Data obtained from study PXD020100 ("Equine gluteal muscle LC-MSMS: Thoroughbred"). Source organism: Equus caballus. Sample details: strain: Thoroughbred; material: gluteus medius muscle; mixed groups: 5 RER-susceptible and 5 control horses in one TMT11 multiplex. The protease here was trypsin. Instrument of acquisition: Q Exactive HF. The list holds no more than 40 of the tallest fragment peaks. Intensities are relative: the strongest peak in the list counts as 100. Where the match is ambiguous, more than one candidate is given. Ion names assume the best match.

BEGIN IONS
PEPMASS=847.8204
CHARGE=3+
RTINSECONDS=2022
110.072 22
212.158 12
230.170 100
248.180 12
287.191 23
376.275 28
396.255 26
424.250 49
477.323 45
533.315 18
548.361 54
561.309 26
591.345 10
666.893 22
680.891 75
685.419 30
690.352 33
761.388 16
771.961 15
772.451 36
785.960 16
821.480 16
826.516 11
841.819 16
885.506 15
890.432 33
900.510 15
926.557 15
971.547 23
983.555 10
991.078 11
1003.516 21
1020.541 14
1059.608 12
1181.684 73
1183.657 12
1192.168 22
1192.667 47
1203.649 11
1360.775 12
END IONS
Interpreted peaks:
| m/z | ion |
|---|---|
| 376.275 | y1 +K[+229.1629] |
| 477.323 | y2 +T |
| 548.361 | y3 +A |
| 685.419 | y4 +H |
| 772.451 | y5 +S |
| 900.510 | y6 +Q |
| 971.547 | y7 +A |
| 1181.684 | y9 +PL |
| 591.345 | y9(2+) |
| 826.516 | y11(2+) +LK[+229.1629] |
| 926.557 | y13(2+) +AE |
| 991.078 | y14(2+) +E |
| 1059.608 | y15(2+) +H |
| 287.191 | b1 +[+229.1629]-G |
| 424.250 | b2 +H |
| 561.309 | b3 +H |
| 690.352 | b4 +E |
| 761.388 | b5 +A |
| 890.432 | b6 +E |
| 1003.516 | b7 +L |
| 1360.775 | b8 +K[+229.1629] |
| 680.891 | b8(2+) |
| 785.960 | b10(2+) +PL |
| 821.480 | b11(2+) +A |
| 885.506 | b12(2+) +Q |
| 396.255 | a2 |
| 533.315 | a3 |
| 841.819 | p-18(3+) |
| 110.072 | Imm-H |
| 230.170 | intact tag |
Matches:
- [+229.1629]-GHHEAELK[+229.1629]PLAQSHATK[+229.1629]: confident
Mods: a TMT 6/10/11-plex tag on the N-terminus, a TMT 6/10/11-plex tag on K8 and a TMT 6/10/11-plex tag on K17
Error: -1.5 ppm
Explained intensity: 83%
Cleavages seen: 15 of 16
Measured neutral mass: 2540.439 Da